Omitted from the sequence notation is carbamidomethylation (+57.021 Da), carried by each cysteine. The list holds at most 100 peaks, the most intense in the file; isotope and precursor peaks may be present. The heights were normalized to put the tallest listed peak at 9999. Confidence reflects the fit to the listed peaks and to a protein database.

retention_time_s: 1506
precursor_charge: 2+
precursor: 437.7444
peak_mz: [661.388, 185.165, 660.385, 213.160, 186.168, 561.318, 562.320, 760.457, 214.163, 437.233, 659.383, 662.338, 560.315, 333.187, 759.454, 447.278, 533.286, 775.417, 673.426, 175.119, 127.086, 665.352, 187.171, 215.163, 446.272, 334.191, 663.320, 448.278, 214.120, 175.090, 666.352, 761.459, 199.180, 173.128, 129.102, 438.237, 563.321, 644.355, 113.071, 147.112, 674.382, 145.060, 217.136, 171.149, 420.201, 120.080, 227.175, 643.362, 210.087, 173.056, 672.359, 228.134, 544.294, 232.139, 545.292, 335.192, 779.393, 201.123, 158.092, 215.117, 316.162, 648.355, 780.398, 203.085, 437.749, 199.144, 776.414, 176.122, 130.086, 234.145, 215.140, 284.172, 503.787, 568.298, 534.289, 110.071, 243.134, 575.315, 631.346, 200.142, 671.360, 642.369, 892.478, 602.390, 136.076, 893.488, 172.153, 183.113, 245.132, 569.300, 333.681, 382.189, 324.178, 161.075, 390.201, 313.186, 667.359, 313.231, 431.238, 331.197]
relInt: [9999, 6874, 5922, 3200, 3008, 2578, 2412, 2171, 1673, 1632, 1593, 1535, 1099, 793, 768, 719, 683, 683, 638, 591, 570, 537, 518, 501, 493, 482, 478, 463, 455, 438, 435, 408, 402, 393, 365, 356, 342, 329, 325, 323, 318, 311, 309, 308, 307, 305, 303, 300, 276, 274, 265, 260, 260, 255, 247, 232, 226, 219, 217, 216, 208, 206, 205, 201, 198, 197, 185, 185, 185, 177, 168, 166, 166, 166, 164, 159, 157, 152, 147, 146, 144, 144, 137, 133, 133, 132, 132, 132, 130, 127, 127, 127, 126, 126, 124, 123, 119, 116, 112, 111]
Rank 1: VLELMNR - 99%
Mods: none; Chemical formula: C37H67N11O11S; Explained intensity: 21%; Backbone bonds with an ion: 5 of 6; Precursor neutral mass: 873.474 Da
Annotation:
* 175.119 = y1
* 420.201 = y3
* 533.286 = y4
* 662.338 = y5
* 775.417 = y6
* 213.160 = b2
* 158.092 = y1-NH3
* 185.165 = a2
* 176.122 = y1+i
* 534.289 = y4+i
* 776.414 = y6+i
Likely interfering peptide: IVVNLTGR (2+, m/z 436.27): y2 232.139, y3 333.187, y4 446.272, y5 560.315, y6 659.383

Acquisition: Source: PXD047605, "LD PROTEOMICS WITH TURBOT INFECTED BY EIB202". This one is from Scophthalmus maximus. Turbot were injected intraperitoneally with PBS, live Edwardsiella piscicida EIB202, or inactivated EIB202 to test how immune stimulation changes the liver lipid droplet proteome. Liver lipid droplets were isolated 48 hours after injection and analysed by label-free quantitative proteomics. The peptides result from digestion with trypsin. Recorded with HCD fragmentation (instrument: Q Exactive HF).